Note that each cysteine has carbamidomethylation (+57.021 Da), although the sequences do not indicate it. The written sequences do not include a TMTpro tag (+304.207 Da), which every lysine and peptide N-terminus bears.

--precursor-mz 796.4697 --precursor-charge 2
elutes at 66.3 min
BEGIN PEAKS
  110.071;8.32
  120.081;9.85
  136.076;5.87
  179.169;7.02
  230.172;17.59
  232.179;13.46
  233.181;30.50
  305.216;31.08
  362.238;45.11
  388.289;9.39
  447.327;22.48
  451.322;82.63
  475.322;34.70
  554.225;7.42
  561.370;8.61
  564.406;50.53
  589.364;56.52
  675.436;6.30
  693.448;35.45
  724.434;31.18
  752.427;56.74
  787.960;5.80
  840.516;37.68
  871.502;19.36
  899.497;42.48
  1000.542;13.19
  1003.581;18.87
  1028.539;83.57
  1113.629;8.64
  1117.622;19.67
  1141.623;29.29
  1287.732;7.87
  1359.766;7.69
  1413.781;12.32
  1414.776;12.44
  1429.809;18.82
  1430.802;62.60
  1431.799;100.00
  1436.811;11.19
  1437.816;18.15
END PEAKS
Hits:
* GINYFEIK: 0.99
Theoretical neutral mass: 1590.9267 Da
Error: -1.1 ppm
Matched intensity: 69%
Bonds covered: 7 of 7
Source protein: Ezrin (EZR, P15311)
Protein positions: 202-209
Species: Homo sapiens
Precursor neutral mass: 1590.925 Da
Termini: one end was not made by the enzyme
Peaks accounted for: {"120.081": "immonium F", "136.076": "immonium Y", "305.216": "intact tag", "362.238": "b1", "447.327": "a2", "451.322": "y1", "475.322": "b2", "554.225": "NYFE internal", "561.370": "a3", "564.406": "y2", "589.364": "b3", "675.436": "y3-H2O", "693.448": "y3", "724.434": "a4", "752.427": "b4", "787.960": "parent-NH3²⁺", "840.516": "y4", "871.502": "a5", "899.497": "b5", "1000.542": "a6", "1003.581": "y5", "1028.539": "b6", "1113.629": "a7", "1117.622": "y6", "1141.623": "b7"}

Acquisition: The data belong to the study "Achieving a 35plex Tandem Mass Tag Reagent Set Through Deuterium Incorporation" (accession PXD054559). Sample species: Homo sapiens. Experimental condition: material: cells. Cleavage enzyme: trypsin. Dissociation method: HCD.